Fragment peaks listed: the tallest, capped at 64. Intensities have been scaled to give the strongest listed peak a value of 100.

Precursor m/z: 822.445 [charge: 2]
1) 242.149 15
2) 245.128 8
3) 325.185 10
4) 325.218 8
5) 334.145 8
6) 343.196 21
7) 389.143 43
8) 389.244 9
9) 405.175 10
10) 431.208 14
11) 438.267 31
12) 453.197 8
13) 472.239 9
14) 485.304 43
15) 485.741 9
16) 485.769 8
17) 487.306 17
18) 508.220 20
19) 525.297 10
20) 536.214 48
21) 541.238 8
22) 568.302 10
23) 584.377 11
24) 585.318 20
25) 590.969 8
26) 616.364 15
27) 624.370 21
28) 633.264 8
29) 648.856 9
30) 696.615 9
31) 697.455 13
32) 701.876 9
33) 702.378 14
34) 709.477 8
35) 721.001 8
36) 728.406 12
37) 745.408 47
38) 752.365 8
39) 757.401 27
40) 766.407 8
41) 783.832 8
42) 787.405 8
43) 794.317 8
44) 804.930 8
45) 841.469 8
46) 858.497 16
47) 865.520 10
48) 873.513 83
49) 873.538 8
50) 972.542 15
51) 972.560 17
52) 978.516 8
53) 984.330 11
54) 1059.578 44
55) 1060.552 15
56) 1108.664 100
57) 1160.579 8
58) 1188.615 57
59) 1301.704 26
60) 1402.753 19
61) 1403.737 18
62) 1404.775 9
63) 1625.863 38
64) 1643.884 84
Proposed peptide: IQTLESNLENLLTR
ID confidence: very high, 99%
Modified residues: none; Molecular formula: C70H122N20O25; Calculated mass: 1642.8890 Da; Share of listed intensity explained: 45%; Bond coverage: 9 of 13; From protein: TBC1 domain family member 4 (TBC1D4, E1BPA1); Taxon: Bos taurus; Neutral mass: 1642.875 Da; Order taken from the database: I1-Q2, N10-L11, L12-R14
Marked peaks:
y3 +LTR: 389.244
y5 +NL: 616.364
y6 +E: 745.408
y7 +L: 858.497
y8 +N: 972.542
y9 +S: 1059.578
y10 +E: 1188.615
y11 +L: 1301.704
y12 +T: 1402.753
y12(2+): 701.876
b2 +IQ: 242.149
b3 +T: 343.196
b5 +LE: 585.318
y4-17: 485.304
y6-17: 728.406
y7-17: 841.469
y13-17(2+): 757.401
b3-18: 325.185
b4-18: 438.267
b5-17: 568.302
precursor: 1643.884
internal QTLE: 472.239
y12(2+)+i: 702.378
Probable second peptide in the scan: AAMDFPGASVIVPQLK/2 at m/z 822.44, with b4 389.143, b5 536.214, y5 584.377, b6 633.264, y6 697.455, y11 1108.664

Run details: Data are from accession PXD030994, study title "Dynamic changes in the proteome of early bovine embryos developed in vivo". The sample analysed here came from Bos taurus. Embryo pools lysed, reduced, alkylated and Trypsin/LysC digested with PreOmics iST kit; one embryo-equivalent (~300 ng) on Aurora C18 nanoLC column, 120 min gradient, timsTOF Pro DDA-PASEF; spectral counting quantification. Sample details: strain: Holstein (donor dams); material: pooled embryos; setting: developed in vivo; time: blastocyst. Digested with trypsin. Spectra from timsTOF Pro.